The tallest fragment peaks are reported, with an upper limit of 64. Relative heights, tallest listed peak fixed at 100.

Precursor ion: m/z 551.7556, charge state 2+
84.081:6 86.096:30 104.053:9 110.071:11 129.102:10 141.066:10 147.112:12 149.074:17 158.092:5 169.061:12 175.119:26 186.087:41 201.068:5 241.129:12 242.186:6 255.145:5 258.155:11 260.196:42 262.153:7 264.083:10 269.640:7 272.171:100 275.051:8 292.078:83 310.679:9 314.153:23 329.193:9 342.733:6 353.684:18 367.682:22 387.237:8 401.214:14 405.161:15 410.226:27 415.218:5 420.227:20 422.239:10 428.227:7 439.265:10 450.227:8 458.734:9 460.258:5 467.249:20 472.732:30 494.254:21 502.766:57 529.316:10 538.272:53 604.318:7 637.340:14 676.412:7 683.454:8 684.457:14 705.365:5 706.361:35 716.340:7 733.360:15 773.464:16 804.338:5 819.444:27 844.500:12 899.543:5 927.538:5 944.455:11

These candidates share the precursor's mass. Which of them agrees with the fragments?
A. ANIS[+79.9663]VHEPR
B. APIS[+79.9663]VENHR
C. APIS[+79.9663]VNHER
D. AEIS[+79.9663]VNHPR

ANIS[+79.9663]VHEPR, listed as A. A count of matched b and y ions gives 8 for A, 1 for B, 1 for C and 2 for D.

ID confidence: 99%
Fragment matches: y1 = 175.119, y2 = 272.171, y3 = 401.214, y4 = 538.272, y4++ = 269.640, y5 = 637.340, y6 = 804.338, b2 = 186.087, y2-NH3 = 255.145, y6-H3PO4 = 706.361, y6-H3PO4++ = 353.684, y7-H3PO4 = 819.444, y7-H3PO4++ = 410.226, b2-NH3 = 169.061, b6-H3PO4 = 604.318, b7-H3PO4 = 733.360, a2 = 158.092, precursor-H3PO4++ = 502.766, immonium L/I = 86.096, immonium H = 110.071